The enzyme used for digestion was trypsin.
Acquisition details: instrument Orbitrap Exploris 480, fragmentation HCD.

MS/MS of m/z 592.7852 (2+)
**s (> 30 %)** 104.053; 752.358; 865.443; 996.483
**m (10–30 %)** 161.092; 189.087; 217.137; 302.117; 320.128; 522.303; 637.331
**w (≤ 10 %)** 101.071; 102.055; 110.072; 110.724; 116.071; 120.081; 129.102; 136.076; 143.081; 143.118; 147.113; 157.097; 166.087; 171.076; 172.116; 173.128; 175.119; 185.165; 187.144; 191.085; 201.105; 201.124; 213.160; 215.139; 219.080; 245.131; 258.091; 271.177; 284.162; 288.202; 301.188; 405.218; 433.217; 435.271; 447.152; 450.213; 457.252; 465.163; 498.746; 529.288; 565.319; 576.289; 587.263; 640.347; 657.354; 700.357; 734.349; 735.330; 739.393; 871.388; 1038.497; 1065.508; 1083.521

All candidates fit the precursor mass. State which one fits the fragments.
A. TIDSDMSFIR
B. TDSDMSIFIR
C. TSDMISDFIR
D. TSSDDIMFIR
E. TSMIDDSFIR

The answer is TSMIDDSFIR, option E.

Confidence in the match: near certain, 99%
Fragment ions: 175.12 y1 +R, 288.20 y2 +I, 435.27 y3 +F, 522.30 y4 +S, 637.33 y5 +D, 752.36 y6 +D, 865.44 y7 +I, 996.48 y8 +M, 498.75 y8++, 1083.52 y9 +S, 189.09 b2 +TS, 320.13 b3 +M, 271.18 y2-NH3, 734.35 y6-H2O, 735.33 y6-NH3, 1065.51 y9-H2O, 171.08 b2-H2O, 302.12 b3-H2O, 161.09 a2, 191.09 int(SM-CO), 217.14 int(MI-CO), 219.08 int(SM), 245.13 int(MI), 465.16 int(DDSF), 104.05 immonium M, 120.08 immonium F